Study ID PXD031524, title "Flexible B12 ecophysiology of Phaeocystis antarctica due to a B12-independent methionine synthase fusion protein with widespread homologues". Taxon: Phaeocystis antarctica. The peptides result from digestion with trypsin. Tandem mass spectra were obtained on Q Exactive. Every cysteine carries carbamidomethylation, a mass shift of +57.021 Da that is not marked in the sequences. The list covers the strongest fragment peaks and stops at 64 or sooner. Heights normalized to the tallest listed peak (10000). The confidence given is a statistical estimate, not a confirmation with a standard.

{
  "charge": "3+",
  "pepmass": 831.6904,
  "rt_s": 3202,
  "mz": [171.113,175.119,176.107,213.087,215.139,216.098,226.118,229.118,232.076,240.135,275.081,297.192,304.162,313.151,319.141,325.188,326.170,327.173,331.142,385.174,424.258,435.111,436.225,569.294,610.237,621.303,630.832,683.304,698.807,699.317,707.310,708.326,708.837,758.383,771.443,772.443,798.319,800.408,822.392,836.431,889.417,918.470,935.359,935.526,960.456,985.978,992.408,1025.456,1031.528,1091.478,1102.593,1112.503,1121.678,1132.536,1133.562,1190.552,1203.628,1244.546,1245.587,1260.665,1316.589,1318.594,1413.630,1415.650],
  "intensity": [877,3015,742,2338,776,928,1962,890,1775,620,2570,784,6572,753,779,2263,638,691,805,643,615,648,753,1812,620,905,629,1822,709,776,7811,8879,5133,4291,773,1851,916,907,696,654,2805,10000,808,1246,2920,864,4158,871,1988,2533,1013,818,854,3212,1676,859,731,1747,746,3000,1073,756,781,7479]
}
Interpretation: VACNCGTWEPGAVVGHDYTDER 0.99
Elemental formula: C104H153N31O37S2
Theoretical neutral mass: 2492.0485 Da
Precursor mass error: +0.3 ppm
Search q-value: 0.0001
Protein match: Uncharacterized protein (PANT1444_LOCUS12319, A0A7S0ERR7)
Residues: 19-40
Assigned peaks: b2 171.113; y1 175.119; internal PGA 226.118; y2 304.162; internal PGAV 325.188; b3 331.142; internal PGAVV 424.258; internal CNC 435.111; y5 683.304; y13-H2O(2+) 699.317; y13(2+) 708.326; y6 798.319; y8 992.408; y9 1091.478; y10 1190.552; y11-NH3 1244.546; y12 1318.594; y13 1415.650